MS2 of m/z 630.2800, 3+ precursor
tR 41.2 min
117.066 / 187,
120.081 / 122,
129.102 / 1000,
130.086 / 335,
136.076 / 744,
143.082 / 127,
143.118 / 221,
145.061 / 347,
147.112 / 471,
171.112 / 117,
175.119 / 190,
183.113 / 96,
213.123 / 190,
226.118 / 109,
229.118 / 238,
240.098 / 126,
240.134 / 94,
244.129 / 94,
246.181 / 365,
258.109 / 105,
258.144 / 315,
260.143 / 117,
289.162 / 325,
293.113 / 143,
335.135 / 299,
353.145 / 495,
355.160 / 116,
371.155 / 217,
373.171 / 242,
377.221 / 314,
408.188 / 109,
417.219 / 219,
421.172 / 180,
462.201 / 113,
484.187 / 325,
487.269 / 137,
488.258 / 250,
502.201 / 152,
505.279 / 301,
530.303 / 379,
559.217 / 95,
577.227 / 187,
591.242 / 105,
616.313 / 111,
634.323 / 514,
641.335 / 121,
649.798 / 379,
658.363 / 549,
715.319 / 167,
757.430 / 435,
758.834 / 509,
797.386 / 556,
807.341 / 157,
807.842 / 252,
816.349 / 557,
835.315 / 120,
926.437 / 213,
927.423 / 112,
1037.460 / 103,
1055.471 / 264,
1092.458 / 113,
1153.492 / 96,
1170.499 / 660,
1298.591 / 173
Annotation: 147.112 (y1) | 246.181 (y2) | 377.221 (y3) | 505.279 (y4) | 634.323 (y5) | 797.386 (y6) | 1055.471 (y8) | 1170.499 (y9) | 1298.591 (y10) | 649.798 (y10²⁺) | 715.319 (y11²⁺) | 758.834 (y12²⁺) | 816.349 (y13²⁺) | 145.061 (b2) | 258.144 (b3) | 373.171 (b4) | 591.242 (b6) | 1092.458 (b10) | 129.102 (y1-H2O) | 130.086 (y1-NH3) | 487.269 (y4-H2O) | 488.258 (y4-NH3) | 616.313 (y5-H2O) | 1037.460 (y8-H2O) | 807.341 (y13-H2O²⁺) | 807.842 (y13-NH3²⁺) | 240.134 (b3-H2O) | 355.160 (b4-H2O) | 117.066 (a2) | 143.118 (internal-GL-CO) | 171.112 (internal-GL) | 229.118 (internal-LD) | 240.098 (internal-EQ-H2O) | 244.129 (internal-KD) | 258.109 (internal-EQ) | 260.143 (internal-MK) | 293.113 (internal-EY) | 421.172 (internal-YEQ) | 462.201 (internal-DSMK) | 136.076 (immonium Y)
Call: SGLDSMKDEEYEQMVK
Certainty: confident
PTMs: none; Calculated monoisotopic mass: 1887.8230 Da; Observed mass: 1887.818 Da; Residues whose order the peaks leave open: S1-G2

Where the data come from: Sample from Homo sapiens. How were the ions fragmented? By HCD.